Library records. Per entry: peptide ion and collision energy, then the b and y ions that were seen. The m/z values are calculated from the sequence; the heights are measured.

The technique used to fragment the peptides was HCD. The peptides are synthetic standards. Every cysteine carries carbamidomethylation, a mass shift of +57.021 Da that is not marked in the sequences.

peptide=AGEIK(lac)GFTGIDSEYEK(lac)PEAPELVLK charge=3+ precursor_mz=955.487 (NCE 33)
- 129.066[3.4] [b2]
- 147.113[7.8] [y1]
- 258.108[13.1] [b3]
- 260.197[10.9] [y2]
- 359.265[4.6] [y3]
- 371.193[5.6] [b4]
- 472.349[7.7] [y4]
- 498.292[16.6] [y9^2]
- 571.309[8.9] [b5]
- 598.350[4.0] [y10^2]
- 628.330[4.6] [b6]
- 698.445[26.7] [y6]
- 769.482[21.5] [y7]
- 775.398[5.5] [b7]
- 876.446[4.0] [b8]
- 898.524[6.4] [y8]
- 933.468[4.7] [b9]
- 995.577[100.0] [y9]
- 1046.552[5.6] [b10]
- 1195.693[9.2] [y10]
- 1324.736[4.2] [y11]
- 1377.653[4.6] [b13]
- 1487.799[2.0] [y12]

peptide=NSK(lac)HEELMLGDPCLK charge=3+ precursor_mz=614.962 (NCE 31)
- 147.113[100.0] [y1]
- 202.082[6.2] [b2]
- 259.144[1.1] [y4^2]
- 260.197[8.0] [y2]
- 316.657[10.9] [y5^2]
- 345.168[1.4] [y6^2]
- 399.175[15.9] [b6^2]
- 402.198[4.6] [b3]
- 455.717[11.6] [b7^2]
- 467.230[0.7] [y8^2]
- 539.257[12.2] [b4]
- 632.307[2.0] [y5]
- 663.803[0.8] [b11^2]
- 668.300[8.0] [b5]
- 689.329[9.9] [y6]
- 721.344[1.0] [y12^2]
- 792.345[0.6] [b13^2]
- 797.342[23.9] [b6]
- 848.887[0.7] [b14^2]
- 910.427[45.9] [b7]
- 933.453[1.3] [y8]
- 1041.467[17.6] [b8]
- 1154.551[0.9] [b9]
- 1423.652[0.4] [b12]

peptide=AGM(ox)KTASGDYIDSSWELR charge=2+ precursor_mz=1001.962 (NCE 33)
- 175.119[100.0] [y1]
- 288.203[43.5] [y2]
- 690.357[15.4] [y5]
- 777.389[83.2] [y6]
- 892.416[35.5] [y7]
- 1168.563[52.7] [y9]
- 1340.612[33.5] [y11]
- 1427.644[52.8] [y12]
- 1498.681[31.9] [y13]
- 1599.729[25.2] [y14]

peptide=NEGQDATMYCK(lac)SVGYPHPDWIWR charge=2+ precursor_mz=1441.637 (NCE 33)
- 175.119[55.7] [y1]
- 660.362[85.5] [y4]
- 872.441[79.2] [y6]
- 1106.553[100.0] [y8]
- 1326.638[48.3] [y10]
- 1512.738[19.7] [y12]

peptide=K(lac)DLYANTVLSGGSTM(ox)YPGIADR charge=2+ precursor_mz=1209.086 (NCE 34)
- 175.119[43.5] [y1]
- 290.146[9.2] [y2]
- 316.150[45.0] [b2]
- 361.183[27.1] [y3]
- 474.267[4.9] [y4]
- 531.289[6.6] [y5]
- 628.341[100.0] [y6]
- 740.370[10.0] [b14^2]
- 791.405[32.7] [y7]
- 938.440[6.1] [y8]
- 1177.610[3.0] [b10]

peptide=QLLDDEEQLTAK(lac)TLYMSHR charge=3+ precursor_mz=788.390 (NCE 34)
- 175.119[34.2] [y1]
- 242.150[23.2] [b2]
- 312.178[12.4] [y2]
- 347.160[2.5] [y5^2]
- 355.234[9.5] [b3]
- 399.210[32.8] [y3]
- 403.703[2.4] [y6^2]
- 454.226[6.2] [y7^2]
- 470.261[3.0] [b4]
- 530.250[41.3] [y4]
- 554.284[6.0] [y8^2]
- 585.288[2.4] [b5]
- 589.803[7.2] [y9^2]
- 640.327[7.3] [y10^2]
- 693.314[72.2] [y5]
- 696.869[5.1] [y11^2]
- 714.330[5.1] [b6]
- 760.898[3.0] [y12^2]
- 806.398[48.8] [y6]
- 843.373[9.5] [b7]
- 889.941[1.7] [y14^2]
- 907.445[100.0] [y7]
- 947.454[4.5] [y15^2]
- 971.432[6.8] [b8]
- 1004.968[6.7] [y16^2]
- 1061.510[4.3] [y17^2]
- 1084.516[2.3] [b9]
- 1107.562[64.6] [y8]
- 1178.599[63.6] [y9]
- 1185.563[3.2] [b10]
- 1256.600[6.6] [b11]
- 1279.646[88.4] [y10]
- 1392.730[25.8] [y11]
- 1520.789[6.8] [y12]
- 1649.832[3.1] [y13]